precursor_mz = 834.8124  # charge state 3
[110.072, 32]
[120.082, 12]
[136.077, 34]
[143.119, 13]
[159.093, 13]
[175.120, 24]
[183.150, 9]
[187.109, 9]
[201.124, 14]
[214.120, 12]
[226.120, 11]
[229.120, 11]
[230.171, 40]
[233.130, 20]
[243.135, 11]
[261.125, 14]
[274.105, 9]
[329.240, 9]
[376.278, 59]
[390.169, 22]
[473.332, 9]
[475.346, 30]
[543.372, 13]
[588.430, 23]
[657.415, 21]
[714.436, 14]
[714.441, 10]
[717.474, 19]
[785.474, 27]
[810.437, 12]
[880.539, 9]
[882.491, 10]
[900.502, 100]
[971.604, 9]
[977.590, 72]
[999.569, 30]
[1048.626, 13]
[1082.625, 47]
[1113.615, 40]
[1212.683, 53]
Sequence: (tmt)-VTLNGADVNVLEAPYELVK(tmt) (0.99)
Elemental formula: C108[13C]8H190N24[15N]2O34
Calculated mass: 2501.4147 Da
Error: +0.3 ppm
Explained intensity: 74%
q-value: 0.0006
Protein match: UDP-N-acetylglucosamine 1-carboxyvinyltransferase (murA, Q0K685)
Residues: 71-89
Organism: Cupriavidus necator
Neutral mass: 2501.415 Da
Peaks accounted for: Imm-Y (136.077) | VN internal (214.120) | whole tag (230.171) | PY-28 internal (233.130) | LE internal (243.135) | PY internal (261.125) | b1 (329.240) | y1 (376.278) | PYE internal (390.169) | y2 (475.346) | b3 (543.372) | y3 (588.430) | b4 (657.415) | b5 (714.436) | y4 (717.474) | b6 (785.474) | y5 (880.539) | b7-18 (882.491) | b7 (900.502) | y6 (977.590) | b8 (999.569) | y7 (1048.626) | b9 (1113.615) | b10 (1212.683)

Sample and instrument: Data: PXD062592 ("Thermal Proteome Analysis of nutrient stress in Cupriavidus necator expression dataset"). The sample comes from Cupriavidus necator H16. Experimental condition: strain: H16; material: cells. Digest: trypsin. MS/MS acquired on Q Exactive. Processing: isotope clusters collapsed and converted to charge 1; other peaks left as measured.